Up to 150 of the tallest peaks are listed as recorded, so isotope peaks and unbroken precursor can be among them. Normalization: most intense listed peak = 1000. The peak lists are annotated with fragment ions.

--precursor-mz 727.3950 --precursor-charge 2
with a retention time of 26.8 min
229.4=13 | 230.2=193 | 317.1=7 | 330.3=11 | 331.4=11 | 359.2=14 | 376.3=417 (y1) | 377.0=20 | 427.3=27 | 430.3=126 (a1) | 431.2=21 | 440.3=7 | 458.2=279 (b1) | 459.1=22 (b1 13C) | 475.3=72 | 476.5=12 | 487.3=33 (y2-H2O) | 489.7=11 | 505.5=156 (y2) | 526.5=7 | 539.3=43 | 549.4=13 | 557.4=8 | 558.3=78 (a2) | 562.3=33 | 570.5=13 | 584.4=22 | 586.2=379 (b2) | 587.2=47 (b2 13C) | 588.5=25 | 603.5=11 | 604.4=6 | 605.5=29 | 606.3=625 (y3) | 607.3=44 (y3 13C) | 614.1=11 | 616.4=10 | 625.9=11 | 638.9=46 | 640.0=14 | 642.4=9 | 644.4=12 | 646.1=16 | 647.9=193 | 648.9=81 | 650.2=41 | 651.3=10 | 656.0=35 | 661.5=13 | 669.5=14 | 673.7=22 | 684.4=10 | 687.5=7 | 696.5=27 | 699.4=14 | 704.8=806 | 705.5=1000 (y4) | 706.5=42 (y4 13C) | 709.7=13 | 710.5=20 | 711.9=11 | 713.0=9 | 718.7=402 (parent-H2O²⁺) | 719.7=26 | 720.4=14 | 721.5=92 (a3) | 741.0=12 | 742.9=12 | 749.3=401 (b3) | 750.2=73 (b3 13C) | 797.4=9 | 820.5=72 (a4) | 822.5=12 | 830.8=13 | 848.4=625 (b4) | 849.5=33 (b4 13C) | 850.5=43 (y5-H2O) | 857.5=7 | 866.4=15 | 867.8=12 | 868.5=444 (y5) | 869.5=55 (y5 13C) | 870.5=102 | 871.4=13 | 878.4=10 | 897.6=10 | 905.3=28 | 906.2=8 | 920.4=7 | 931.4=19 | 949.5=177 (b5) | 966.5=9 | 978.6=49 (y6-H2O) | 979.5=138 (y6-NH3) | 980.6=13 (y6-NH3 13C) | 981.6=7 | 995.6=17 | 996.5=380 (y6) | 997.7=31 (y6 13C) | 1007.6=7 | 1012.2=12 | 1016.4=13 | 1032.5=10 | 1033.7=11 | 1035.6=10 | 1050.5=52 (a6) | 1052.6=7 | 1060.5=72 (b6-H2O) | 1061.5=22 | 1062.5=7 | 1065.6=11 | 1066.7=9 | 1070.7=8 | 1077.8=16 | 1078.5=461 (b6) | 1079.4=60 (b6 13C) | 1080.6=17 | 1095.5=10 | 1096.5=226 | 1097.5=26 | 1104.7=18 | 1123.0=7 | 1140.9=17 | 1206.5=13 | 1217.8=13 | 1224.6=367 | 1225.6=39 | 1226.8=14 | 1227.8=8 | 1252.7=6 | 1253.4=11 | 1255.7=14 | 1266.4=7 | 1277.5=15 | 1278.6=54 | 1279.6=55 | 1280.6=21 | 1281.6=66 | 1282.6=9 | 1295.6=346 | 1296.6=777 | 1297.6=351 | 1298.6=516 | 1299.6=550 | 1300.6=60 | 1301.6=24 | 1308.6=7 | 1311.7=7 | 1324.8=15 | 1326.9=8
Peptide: (tmt)-C(nem)QYVTEK(tmt) 99%
Molecular formula: C59[13C]8H106N12[15N]2O19S | Theoretical neutral mass: 1452.7688 Da | Mass error: +4.5 ppm | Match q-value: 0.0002 | Precursor neutral mass: 1452.775 Da | Stretches of unproven order: none

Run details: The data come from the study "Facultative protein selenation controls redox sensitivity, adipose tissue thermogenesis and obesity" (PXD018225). The sample under study is from Mus musculus. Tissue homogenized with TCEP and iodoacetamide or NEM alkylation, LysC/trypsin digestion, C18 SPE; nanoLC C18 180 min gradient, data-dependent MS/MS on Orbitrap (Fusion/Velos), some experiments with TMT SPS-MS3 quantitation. Cleavage enzyme: trypsin. Instrument = LTQ Orbitrap Velos; fragmentation = CID. MS2 resolution: low (0.5 m/z tolerance).